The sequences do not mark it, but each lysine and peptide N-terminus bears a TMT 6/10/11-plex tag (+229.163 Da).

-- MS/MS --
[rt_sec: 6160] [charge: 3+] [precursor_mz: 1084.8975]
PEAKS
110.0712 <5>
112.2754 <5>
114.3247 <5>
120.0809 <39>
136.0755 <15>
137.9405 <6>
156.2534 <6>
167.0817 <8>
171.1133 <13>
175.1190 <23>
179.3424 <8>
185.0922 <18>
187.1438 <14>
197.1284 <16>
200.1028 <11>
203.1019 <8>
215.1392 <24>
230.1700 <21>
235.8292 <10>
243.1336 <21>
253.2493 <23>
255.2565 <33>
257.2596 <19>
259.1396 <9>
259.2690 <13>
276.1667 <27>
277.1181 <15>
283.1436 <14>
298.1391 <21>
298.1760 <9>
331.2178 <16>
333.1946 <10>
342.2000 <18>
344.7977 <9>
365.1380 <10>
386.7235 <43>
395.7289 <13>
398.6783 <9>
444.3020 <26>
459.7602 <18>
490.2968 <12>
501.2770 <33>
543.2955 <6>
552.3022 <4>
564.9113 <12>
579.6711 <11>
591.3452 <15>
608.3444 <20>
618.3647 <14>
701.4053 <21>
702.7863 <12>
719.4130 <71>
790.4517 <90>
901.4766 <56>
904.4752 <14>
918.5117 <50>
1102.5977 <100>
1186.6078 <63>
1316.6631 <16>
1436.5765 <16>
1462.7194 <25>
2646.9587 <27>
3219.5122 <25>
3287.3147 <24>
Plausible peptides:
  TLSSTAQTTIEIDSLFEGIDFYTTITR (0.99)
PTMs: only the fixed ones
Calculated monoisotopic mass: 3251.6652 Da
Explained intensity: 61%
Cleavages seen: 13 of 26
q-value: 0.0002
Source protein: Heat shock cognate 70 kDa protein 2 (KIW84_075943, A0A9D4VXS2)
Residues: 279-305
Protein's organism: Pisum sativum
What each peak is:
| m/z | ion |
|---|---|
| 175.1190 | y1 |
| 276.1667 | y2 |
| 490.2968 | y4 |
| 591.3452 | y5 |
| 901.4766 | y7 |
| 1186.6078 | y10 |
| 1462.7194 | y12 |
| 331.2178 | b1 |
| 444.3020 | b2 |
| 618.3647 | b4 |
| 719.4130 | b5 |
| 790.4517 | b6 |
| 918.5117 | b7 |
| 259.1396 | y2-NH3 |
| 701.4053 | b5-H2O |
| 1102.5977 | b9-H2O |
| 171.1133 | internal GI |
| 185.0922 | internal TT-H2O |
| 187.1438 | internal TI-CO |
| 197.1284 | internal TI-H2O |
| 200.1028 | internal AQ |
| 203.1019 | internal TT |
| 215.1392 | internal TI |
| 243.1336 | internal IE |
| 277.1181 | internal FE |
| 120.0809 | Imm-F |
| 136.0755 | Imm-Y |
| 230.1700 | intact tag |

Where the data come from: Origin (species): Lathyrus oleraceus subsp. oleraceus. Conditions of this sample: material: seed protein isolate. Peptides were generated by digestion with trypsin. Instrument for these spectra: Q Exactive.